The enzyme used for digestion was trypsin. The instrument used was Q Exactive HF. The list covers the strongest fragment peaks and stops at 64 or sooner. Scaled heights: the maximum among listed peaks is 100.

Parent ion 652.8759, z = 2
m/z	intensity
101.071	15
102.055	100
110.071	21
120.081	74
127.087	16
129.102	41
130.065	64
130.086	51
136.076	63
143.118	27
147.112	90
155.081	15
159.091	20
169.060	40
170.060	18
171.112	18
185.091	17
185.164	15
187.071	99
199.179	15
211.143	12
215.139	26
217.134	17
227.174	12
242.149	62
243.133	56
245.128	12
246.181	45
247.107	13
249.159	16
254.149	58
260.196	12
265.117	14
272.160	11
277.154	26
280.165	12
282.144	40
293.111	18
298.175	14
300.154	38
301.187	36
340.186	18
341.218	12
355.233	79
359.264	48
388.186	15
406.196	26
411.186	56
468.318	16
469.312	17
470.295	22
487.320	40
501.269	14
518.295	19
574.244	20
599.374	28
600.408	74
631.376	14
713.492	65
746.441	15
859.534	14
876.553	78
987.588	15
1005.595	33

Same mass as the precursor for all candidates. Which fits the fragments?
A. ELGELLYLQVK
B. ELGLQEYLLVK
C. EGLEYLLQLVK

Answer: C
Per candidate, the matched b and y ions number 7 for A, 6 for B and 10 for C.

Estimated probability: 0.99
Annotation: [(101.071, "Imm-Q"), (102.055, "a1"), (129.102, "y1-H2O"), (130.086, "y1-NH3"), (136.076, "Imm-Y"), (143.118, "internal GL-CO"), (147.112, "y1"), (169.060, "b2-H2O"), (171.112, "internal GL"), (187.071, "b2"), (199.179, "internal LL-CO"), (215.139, "internal LE-CO"), (227.174, "internal LL"), (242.149, "internal LQ"), (243.133, "internal LE"), (246.181, "y2"), (249.159, "internal YL-CO"), (265.117, "internal EY-CO"), (272.160, "a3"), (277.154, "internal YL"), (282.144, "b3-H2O"), (293.111, "internal EY"), (300.154, "b3"), (341.218, "internal QLV"), (355.233, "internal LLQ"), (359.264, "y3"), (388.186, "internal LEY-H2O"), (406.196, "internal LEY"), (411.186, "b4-H2O"), (468.318, "internal LLQL"), (469.312, "y4-H2O"), (470.295, "y4-NH3"), (487.320, "y4"), (518.295, "internal YLLQ"), (574.244, "b5-H2O"), (600.408, "y5"), (713.492, "y6"), (859.534, "y7-NH3"), (876.553, "y7"), (987.588, "y8-H2O"), (1005.595, "y8")]